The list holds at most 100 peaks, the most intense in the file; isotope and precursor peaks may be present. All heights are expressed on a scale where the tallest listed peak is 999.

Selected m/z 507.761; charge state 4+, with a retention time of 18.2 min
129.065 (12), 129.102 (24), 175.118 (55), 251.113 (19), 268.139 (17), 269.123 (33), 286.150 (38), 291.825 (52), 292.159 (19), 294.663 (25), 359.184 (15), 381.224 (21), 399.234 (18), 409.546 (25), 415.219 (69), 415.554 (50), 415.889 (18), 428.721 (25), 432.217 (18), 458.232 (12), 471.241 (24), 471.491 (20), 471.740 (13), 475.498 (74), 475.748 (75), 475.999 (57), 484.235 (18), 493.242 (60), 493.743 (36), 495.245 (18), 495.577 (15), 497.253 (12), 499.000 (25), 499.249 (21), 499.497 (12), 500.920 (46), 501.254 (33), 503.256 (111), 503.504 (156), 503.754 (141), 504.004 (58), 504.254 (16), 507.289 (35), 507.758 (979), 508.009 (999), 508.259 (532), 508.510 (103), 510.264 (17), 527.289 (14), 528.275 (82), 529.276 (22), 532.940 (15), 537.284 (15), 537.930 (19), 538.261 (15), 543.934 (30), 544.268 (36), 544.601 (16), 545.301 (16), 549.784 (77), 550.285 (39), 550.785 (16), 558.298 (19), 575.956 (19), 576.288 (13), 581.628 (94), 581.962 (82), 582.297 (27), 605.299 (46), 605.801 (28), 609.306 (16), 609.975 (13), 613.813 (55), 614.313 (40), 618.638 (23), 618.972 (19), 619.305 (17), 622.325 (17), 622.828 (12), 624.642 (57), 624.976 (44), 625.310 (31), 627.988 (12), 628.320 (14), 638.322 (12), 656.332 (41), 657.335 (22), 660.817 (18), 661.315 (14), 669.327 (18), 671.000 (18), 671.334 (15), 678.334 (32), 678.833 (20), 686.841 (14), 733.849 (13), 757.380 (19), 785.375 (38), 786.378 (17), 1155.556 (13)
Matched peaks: y1 175.118, y3 432.217, y4++ 294.663, y5++ 359.184, y6+++ 291.825, y8++ 558.298, y9++ 622.325, y9+++ 415.219, y10++ 686.841, y10+++ 458.232, y11+++ 500.920, y12+++ 543.934, y13+++ 581.628, y14++++ 475.498, b2 286.150, b3 399.234, b4 528.275, b5 656.332, b6 785.375, b9 1155.556, b12+++ 532.940, b14+++ 618.638, y6-NH3++ 428.721, y7-NH3++ 493.242, y8-NH3++ 549.784, y9-NH3++ 613.813, y10-NH3++ 678.334, b2-H2O 268.139, b2-NH3 269.123, b3-H2O 381.224, b4-H2O 510.264, b5-H2O 638.322, a6 757.380, precursor-H2O++++ 503.256, precursor-NH3++++ 503.504, precursor++++ 507.758, internal-QEQL 499.249, internal-RLEQ 527.289, y6+++ iso1 292.159, y9+++ iso1 415.554, y9+++ iso2 415.889, y14++++ iso1 475.748, y14++++ iso2 475.999, y7-NH3++ iso1 493.743, y11+++ iso1 501.254, precursor-NH3++++ iso1 503.754, precursor-NH3++++ iso2 504.004, precursor-NH3++++ iso3 504.254, precursor++++ iso1 508.009, precursor++++ iso2 508.259, precursor++++ iso3 508.510, b4 iso1 529.276, y12+++ iso1 544.268, y12+++ iso2 544.601, y8-NH3++ iso1 550.285, y8-NH3++ iso2 550.785, y13+++ iso1 581.962, y13+++ iso2 582.297, y9-NH3++ iso1 614.313, b14+++ iso1 618.972, b14+++ iso2 619.305, y9++ iso1 622.828, b5 iso1 657.335, y10-NH3++ iso1 678.833, b6 iso1 786.378
Best hit: ERLEQEQLERERQER
Reliability: 0.99
Modified residues: none
Matched intensity: 87%
Backbone bonds with an ion: 12 of 14
Organism: Homo sapiens
Order taken from the database: L8-E9, Q13-E14

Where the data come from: The material is from Homo sapiens. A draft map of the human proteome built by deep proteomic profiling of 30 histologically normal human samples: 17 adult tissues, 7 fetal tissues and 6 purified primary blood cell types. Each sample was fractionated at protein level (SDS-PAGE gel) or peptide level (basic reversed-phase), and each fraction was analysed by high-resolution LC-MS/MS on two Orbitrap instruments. Sample conditions: clinical group: histologically normal; time: fetal; material: testis; extract: basic reversed-phase peptide fractionation; method: basic reversed-phase fractionation, LTQ Orbitrap Elite; fraction: 14. Enzymatic digestion was performed using trypsin. The spectra were recorded with HCD fragmentation.